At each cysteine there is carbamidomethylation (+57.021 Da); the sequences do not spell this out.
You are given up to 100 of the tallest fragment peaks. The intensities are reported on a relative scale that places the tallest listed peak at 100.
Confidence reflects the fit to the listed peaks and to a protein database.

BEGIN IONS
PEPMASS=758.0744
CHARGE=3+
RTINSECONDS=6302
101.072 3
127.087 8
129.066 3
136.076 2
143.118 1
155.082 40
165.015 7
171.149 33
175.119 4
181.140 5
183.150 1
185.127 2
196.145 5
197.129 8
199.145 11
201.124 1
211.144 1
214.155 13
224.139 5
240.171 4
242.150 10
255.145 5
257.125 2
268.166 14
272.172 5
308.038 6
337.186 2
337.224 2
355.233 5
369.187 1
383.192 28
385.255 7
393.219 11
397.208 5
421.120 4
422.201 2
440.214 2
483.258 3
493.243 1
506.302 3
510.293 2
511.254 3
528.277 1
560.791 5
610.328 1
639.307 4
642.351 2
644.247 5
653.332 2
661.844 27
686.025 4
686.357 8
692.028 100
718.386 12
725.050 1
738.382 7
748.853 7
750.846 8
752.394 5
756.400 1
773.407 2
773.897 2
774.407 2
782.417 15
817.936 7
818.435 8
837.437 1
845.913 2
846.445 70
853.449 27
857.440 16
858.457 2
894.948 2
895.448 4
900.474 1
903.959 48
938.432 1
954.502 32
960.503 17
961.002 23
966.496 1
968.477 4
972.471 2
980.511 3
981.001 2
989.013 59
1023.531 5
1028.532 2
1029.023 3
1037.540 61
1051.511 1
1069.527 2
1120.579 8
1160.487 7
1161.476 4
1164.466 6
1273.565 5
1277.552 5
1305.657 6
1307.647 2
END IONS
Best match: VVPGLDGAQIPRDPSQQELPR
Reliability: high, 99%
Alternatives: none close
Mods: none | Formula: C98H162N30O32 | Error: +1.9 ppm | Bonds covered: 17 of 20 | Source protein: Fatty acid synthase (FASN, P49327) | Residues: 1160-1180 | Measured neutral mass: 2271.201 Da | Residues whose order the peaks leave open: P11-R12, S15-Q16, Q17-E18
Identified fragments: immonium Q at 101.07 | internal PG-CO at 127.09 | internal GA at 129.07 | internal PG at 155.08 | a2 at 171.15 | y1 at 175.12 | internal IP-CO at 183.15 | internal VP at 197.13 | b2 at 199.15 | internal IP at 211.14 | internal QI-CO at 214.16 | internal QI at 242.15 | y2-NH3 at 255.15 | internal QQ at 257.13 | internal PGL at 268.17 | y2 at 272.17 | internal PRD at 369.19 | internal PGLD at 383.19 | y3 at 385.26 | internal PGLDG at 440.21 | internal PGLDGA at 511.25 | y5 at 642.35 | y11-NH3^2 at 653.33 | y11^2 at 661.84 | y19^3 at 692.03 | y12^2 at 718.39 | y20^3 at 725.05 | precursor-NH3^3 at 752.39 | y13-H2O^2 at 773.41 | y13-NH3^2 at 773.90 | y13^2 at 782.42 | y14^2 at 817.94 | y14^2 13C at 818.44 | y15^2 at 846.45 | y7 at 857.44 | y16-H2O^2 at 894.95 | y16-NH3^2 at 895.45 | y16^2 at 903.96 | y8 at 954.50 | y17^2 at 960.50 | y17^2 13C at 961.00 | y18^2 at 989.01 | y19-H2O^2 at 1028.53 | y19-NH3^2 at 1029.02 | y19^2 at 1037.54 | y9-H2O at 1051.51 | y9 at 1069.53 | y11-NH3 at 1305.66

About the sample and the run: Species of origin: Homo sapiens. Recorded for this sample: material: cultured cells; method: SILAC triplex (light, medium, heavy), Q Exactive HCD DDA; mixed cell types: embryonic stem cells, embryonic stem cell-derived MSC, bone marrow-derived MSC; extract: cytosolic protein fraction; fraction: 1. Fragment ions were generated by HCD.